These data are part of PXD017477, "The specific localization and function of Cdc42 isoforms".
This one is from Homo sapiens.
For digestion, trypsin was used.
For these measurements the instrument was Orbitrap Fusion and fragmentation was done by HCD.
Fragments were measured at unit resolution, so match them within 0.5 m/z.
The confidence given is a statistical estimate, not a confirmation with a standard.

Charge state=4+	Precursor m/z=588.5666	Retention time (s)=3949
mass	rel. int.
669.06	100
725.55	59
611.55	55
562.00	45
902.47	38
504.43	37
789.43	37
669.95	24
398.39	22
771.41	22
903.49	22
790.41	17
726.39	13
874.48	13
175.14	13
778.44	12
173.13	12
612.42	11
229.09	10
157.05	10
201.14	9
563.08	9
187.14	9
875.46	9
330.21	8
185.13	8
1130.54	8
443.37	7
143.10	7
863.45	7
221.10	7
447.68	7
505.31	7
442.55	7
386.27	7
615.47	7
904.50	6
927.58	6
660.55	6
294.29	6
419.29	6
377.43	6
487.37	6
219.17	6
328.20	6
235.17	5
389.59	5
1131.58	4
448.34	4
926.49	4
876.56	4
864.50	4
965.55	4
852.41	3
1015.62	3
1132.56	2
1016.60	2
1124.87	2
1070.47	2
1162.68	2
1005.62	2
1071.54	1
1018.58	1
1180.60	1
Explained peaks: 669.06 (y11++), 725.55 (y12++), 611.55 (y10++), 562.00 (y9++), 902.47 (b8), 504.43 (y8++), 789.43 (b7), 398.39 (y6++), 771.41 (b7-H2O), 903.49 (b8 M+1), 790.41 (b7 M+1), 874.48 (a8), 175.14 (y1), 778.44 (y6-NH3), 157.05 (y1-H2O), 1130.54 (b10), 419.29 (b3), 235.17 (a2), 1131.58 (b10 M+1), 1015.62 (b9), 1016.60 (b9 M+1)
Peptide candidates:
1. DFRPVSSIIDVDLVPETHRR: 99%
Mods: none | Explained intensity: 66% | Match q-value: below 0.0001 | Protein's organism: Homo sapiens | Stretches of unproven order: D1-R3, P4-S7, L13-V14, P15-R19